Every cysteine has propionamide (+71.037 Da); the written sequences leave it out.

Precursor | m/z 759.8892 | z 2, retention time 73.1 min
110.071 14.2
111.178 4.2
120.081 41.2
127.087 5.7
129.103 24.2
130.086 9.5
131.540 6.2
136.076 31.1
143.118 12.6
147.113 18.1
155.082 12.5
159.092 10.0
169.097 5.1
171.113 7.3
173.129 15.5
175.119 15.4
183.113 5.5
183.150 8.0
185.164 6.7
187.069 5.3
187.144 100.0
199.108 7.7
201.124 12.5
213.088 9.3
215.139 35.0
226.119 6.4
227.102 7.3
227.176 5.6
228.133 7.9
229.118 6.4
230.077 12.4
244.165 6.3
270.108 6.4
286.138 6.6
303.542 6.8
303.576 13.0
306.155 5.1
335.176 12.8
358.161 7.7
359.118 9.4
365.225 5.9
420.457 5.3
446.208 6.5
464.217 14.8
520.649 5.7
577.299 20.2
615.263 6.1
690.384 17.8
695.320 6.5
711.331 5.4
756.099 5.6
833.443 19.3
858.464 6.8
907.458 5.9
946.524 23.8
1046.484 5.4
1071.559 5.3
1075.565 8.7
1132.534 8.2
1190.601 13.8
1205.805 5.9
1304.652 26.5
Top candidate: TLNDELE[Methyl]IIEGMK - 0.90
Chemical formula: C65H111N15O24S
Bonds covered: 10 of 12
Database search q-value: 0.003
Protein: 60 kDa heat shock protein, mitochondrial (HSPD1, P31081)
Neutral mass: 1517.764 Da
Order taken from the database: T1-L2, G11-M12
Marked peaks: 147.113 y1 +K, 335.176 y3 +GM, 464.217 y4 +E, 577.299 y5 +I, 690.384 y6 +I, 833.443 y7 +E[Methyl], 946.524 y8 +L, 1075.565 y9 +E, 1190.601 y10 +D, 1304.652 y11 +N, 215.139 b2 +TL, 129.103 y1-H2O, 130.086 y1-NH3, 446.208 y4-H2O, 187.144 a2, 227.176 int(II), 228.133 int(LN), 230.077 int(ND), 358.161 int(DEL), 359.118 int(NDE)

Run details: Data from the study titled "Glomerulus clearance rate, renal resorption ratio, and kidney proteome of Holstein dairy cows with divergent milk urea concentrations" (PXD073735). The sample material stems from Bos taurus. Experimental condition: strain: German Holstein; material: kidney cortex and medulla; medium: total mixed ration, 15% crude protein. Protease for the digest: trypsin. Instrument of acquisition: Q Exactive HF.